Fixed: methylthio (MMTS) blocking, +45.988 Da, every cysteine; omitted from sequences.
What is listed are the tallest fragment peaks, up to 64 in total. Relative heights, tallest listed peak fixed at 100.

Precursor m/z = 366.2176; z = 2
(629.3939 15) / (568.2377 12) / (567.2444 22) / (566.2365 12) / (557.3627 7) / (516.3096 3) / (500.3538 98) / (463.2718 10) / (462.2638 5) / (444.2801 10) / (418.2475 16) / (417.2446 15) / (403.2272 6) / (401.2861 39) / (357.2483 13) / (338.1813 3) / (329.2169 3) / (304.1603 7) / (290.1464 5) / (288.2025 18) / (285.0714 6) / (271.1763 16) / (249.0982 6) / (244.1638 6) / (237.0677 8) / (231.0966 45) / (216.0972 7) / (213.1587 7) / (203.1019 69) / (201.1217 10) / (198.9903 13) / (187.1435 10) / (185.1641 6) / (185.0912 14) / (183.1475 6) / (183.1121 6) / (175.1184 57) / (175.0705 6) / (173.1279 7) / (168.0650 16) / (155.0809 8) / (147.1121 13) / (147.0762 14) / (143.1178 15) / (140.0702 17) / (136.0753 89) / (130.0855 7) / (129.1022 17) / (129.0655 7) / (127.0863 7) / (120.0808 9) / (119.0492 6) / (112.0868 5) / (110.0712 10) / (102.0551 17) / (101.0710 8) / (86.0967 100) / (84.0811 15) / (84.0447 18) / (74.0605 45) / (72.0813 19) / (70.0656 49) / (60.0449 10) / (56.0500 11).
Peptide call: SSLSPLK
Confidence: 65%
Next best: LSSSPLK - 30%
The fragments do not clearly separate these candidates.
Observed mass: 730.421 Da
Labelled peaks, assuming the first:
60.0449	a1
70.0656	imm(P)
84.0811	imm(K-NH3)
86.0967	imm(L/I)
129.1022	y1-H2O
130.0855	y1-NH3
147.0762	a2
147.1121	y1
175.0705	b2
357.2483	y3
444.2801	y4
557.3627	y5

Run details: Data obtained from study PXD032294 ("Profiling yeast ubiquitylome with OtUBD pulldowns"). Organism(s): Saccharomyces cerevisiae. Sample details: material: whole cell lysate, affinity pulldown eluate; medium: YPD; time: mid-exponential phase. Enzymatic digestion was performed using trypsin. Spectra from Q Exactive.